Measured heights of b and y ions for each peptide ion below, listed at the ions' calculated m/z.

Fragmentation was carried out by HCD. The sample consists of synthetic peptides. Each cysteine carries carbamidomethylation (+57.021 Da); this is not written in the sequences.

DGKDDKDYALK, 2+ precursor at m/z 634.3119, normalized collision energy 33
147.113 100% y1
260.197 41% y2
301.151 13% b3
331.234 9% y3
416.178 24% b4
494.297 44% y4
504.717 16% b9^2
531.205 13% b5
548.288 33% y9^2
561.259 15% b10^2
576.798 84% y10^2
609.324 17% y5
659.299 18% b6
737.419 24% y6
774.326 17% b7
852.446 27% y7
937.390 13% b8
967.473 57% y8
1008.427 33% b9
1121.511 43% b10

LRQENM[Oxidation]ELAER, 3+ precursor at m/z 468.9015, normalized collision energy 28
175.119 16% y1
244.645 5% y4^2
264.150 1% b4^2
270.192 7% b2
304.162 13% y2
321.172 15% b5^2
375.199 100% y3
382.684 7% y6^2
394.690 26% b6^2
398.251 5% b3
439.705 2% y7^2
459.211 10% b7^2
488.283 64% y4
527.294 12% b4
617.325 31% y5
641.337 21% b5
646.307 3% y10^2
764.361 3% y6
788.372 4% b6
917.415 8% b7

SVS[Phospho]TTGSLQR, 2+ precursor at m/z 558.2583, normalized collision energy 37
175.119 25% y1
187.108 5% b2
303.178 9% y2
331.185 2% y6^2
354.106 3% b3
416.262 8% y3
503.294 16% y4
560.315 79% y5
661.363 100% y6
762.410 38% y7

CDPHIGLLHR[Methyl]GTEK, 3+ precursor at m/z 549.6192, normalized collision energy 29
147.113 7% y1
276.065 32% b2
371.204 2% y6^2
510.177 4% b4
512.799 18% y9^2
569.341 18% y10^2
604.341 4% y5
623.261 3% b5
637.870 15% y11^2
686.396 100% y12^2
741.400 8% y6
743.910 2% y13^2
750.872 5% b13^2
854.484 4% y7
1024.590 7% y9
1137.674 4% y10

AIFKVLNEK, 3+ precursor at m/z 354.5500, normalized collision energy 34
147.113 28% y1
185.128 13% b2
365.727 17% y6^2
390.198 65% y3
439.261 8% y7^2
503.282 66% y4
559.360 2% b5
602.351 100% y5
730.446 29% y6
877.514 5% y7

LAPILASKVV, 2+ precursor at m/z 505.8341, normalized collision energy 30
118.086 9% y1
185.128 13% b2
217.155 6% y2
282.181 5% b3
345.250 3% y3
395.265 7% b4
413.773 100% y8^2
432.282 6% y4
449.292 3% y9^2
503.319 14% y5
508.349 2% b5
579.386 2% b6
616.403 39% y6
729.487 6% y7
794.513 2% b8
826.540 13% y8
893.582 3% b9
897.577 2% y9